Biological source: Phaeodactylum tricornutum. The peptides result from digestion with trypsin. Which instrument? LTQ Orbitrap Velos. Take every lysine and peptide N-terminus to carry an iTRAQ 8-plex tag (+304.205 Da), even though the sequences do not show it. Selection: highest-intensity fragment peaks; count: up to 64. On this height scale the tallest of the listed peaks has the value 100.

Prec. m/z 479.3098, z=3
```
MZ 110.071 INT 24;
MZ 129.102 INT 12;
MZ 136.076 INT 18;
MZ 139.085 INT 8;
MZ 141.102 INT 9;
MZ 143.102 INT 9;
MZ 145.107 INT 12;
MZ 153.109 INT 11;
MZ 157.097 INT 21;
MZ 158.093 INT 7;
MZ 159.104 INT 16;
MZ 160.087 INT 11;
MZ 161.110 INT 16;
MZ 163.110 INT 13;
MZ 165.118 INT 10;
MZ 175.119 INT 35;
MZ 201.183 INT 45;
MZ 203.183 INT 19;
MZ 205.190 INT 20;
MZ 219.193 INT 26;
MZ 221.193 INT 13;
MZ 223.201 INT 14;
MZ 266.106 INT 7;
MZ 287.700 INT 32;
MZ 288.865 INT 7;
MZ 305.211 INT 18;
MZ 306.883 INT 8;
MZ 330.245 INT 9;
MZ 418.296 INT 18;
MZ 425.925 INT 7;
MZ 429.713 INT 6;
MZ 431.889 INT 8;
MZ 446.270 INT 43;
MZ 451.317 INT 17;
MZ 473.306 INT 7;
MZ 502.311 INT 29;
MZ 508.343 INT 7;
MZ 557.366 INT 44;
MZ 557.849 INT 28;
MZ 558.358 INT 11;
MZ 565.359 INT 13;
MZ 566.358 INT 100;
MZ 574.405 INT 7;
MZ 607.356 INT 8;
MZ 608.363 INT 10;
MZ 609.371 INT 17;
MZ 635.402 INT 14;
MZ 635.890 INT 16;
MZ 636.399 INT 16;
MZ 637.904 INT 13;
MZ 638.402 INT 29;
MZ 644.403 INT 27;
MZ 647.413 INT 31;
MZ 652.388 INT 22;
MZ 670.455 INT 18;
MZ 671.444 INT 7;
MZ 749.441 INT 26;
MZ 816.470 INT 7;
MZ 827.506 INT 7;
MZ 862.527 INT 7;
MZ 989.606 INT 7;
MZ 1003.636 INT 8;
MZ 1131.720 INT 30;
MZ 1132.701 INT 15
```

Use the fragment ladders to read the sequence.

For the precursor at m/z 479.3098 in charge state 3+, the neutral mass is 1434.908 Da.

y series, read from the C-terminus, starting from water plus a proton (19.018):
y1 451.317: +432.299 = K(+304.21)
y2 508.343: +57.026 = G
y3 565.359: +57.016 = G
y4 652.388: +87.029 = S
y5 749.441: +97.053 = P
y6 862.527: +113.086 = L/I
Last y -> MH+ (whole peptide): 573.39 = possibly L/I + R, after taking off the terminal +304.21

b series | from N-terminus | start H+ (1.007):
b1 418.296: +417.289 = L/I with the terminal +304.21
b2 574.405: +156.109 = R

We match the spectrum to LRLPSGGK, calculated mass 1434.913 Da. The mass differences alone cannot distinguish L from I.

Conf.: 0.99
Fragment ions: 557.366 (b2-NH3), 287.700 (b2++), 749.441 (y5), 652.388 (y4), 670.455 (b3-NH3), 418.296 (b1), 305.211 (intact tag), 451.317 (y1), 565.359 (y3), 473.306 (prec-H2O+++), 574.405 (b2), 508.343 (y2), 862.527 (y6)